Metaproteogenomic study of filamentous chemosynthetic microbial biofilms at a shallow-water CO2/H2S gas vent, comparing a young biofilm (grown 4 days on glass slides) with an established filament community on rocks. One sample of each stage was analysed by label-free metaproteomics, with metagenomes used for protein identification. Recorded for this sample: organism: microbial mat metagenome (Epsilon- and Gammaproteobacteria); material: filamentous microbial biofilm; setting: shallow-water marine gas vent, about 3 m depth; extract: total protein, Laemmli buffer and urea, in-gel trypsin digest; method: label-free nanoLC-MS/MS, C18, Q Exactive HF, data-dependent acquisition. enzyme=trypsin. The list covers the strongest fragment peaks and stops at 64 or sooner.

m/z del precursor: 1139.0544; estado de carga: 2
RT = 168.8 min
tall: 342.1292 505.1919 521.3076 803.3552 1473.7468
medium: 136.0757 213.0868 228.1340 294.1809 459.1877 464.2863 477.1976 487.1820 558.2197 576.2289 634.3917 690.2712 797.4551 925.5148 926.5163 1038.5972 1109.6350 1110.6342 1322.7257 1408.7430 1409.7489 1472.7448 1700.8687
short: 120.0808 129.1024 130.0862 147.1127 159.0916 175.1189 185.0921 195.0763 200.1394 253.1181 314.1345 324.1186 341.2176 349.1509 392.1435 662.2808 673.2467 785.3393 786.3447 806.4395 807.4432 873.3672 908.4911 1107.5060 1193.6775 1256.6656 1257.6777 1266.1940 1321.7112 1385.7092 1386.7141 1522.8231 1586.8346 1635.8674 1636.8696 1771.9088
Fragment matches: 147.1127 -> y1+ +K; 294.1809 -> y2+ +F; 464.2863 -> y4+ +GI; 521.3076 -> y5+ +G; 634.3917 -> y6+ +L; 797.4551 -> y7+ +Y; 925.5148 -> y8+ +Q; 1038.5972 -> y9+ +L; 1109.6350 -> y10+ +A; 1256.6656 -> y11+ +M[Oxidation]; 1385.7092 -> y12+ +E; 1472.7448 -> y13+ +S; 129.1024 -> y1-H2O+; 130.0862 -> y1-NH3+; 908.4911 -> y8-NH3+; 1321.7112 -> y12-CH4SO+; 1408.7430 -> y13-CH4SO+; 1635.8674 -> y15-CH4SO+; 228.1340 -> internal LGG; 341.2176 -> internal LGGI; 349.1509 -> internal YAN; 477.1976 -> internal LSEM[Oxidation]; 120.0808 -> F immonium; 136.0757 -> Y immonium; 926.5163 -> y8+ isotope; 1386.7141 -> y12+ isotope
Top hit: E[Methyl]GE[Methyl]YANLSEM[Oxidation]ALQYLGGIFK (confidence 0.80); else something else (confidence 0.20)